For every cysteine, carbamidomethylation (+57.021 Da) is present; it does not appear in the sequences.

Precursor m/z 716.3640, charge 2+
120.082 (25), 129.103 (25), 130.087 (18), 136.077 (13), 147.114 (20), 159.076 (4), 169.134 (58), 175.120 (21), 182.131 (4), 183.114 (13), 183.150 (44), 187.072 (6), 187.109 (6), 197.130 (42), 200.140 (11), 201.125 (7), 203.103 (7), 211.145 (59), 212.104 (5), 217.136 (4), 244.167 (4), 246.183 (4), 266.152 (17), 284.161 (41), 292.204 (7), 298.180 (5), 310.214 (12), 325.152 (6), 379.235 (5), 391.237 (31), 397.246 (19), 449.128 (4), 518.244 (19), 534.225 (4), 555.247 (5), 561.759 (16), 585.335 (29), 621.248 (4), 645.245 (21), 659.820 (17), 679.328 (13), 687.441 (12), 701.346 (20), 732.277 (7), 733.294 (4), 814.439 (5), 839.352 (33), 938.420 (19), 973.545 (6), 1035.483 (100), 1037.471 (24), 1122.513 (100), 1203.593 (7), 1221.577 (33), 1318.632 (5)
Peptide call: LPVSPVCCQPFK (prob. 0.99)
Mods: only the fixed ones | Molecular formula: C64H102N16O17S2 | Monoisotopic mass: 1430.7050 Da | Intensity explained: 75%
What each peak is: y1 at 147.11, y3 at 391.24, y5 at 679.33, y6 at 839.35, y7 at 938.42, y8 at 1035.48, y8²⁺ at 518.24, y9 at 1122.51, y9²⁺ at 561.76, y10 at 1221.58, y11 at 1318.63, y11²⁺ at 659.82, b2 at 211.15, b3 at 310.21, b4 at 397.25, y1-H2O at 129.10, y1-NH3 at 130.09, b3-H2O at 292.20, b4-H2O at 379.24, a2 at 183.15, int(PV-CO) at 169.13, int(VS) at 187.11, int(PV) at 197.13, int(PVS-H2O) at 266.15, int(PVS) at 284.16, int(CCQ) at 449.13, imm. F at 120.08

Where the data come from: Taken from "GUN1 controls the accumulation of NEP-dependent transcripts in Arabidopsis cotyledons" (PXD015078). The sample derives from Arabidopsis thaliana. Sample conditions: strain: Col-0; genotype: wild type; material: seedlings (cotyledons); treatment: lincomycin; time: 6 days after sowing; extract: soluble protein fraction. For digestion, trypsin was used. Tandem mass spectra were obtained on Q Exactive.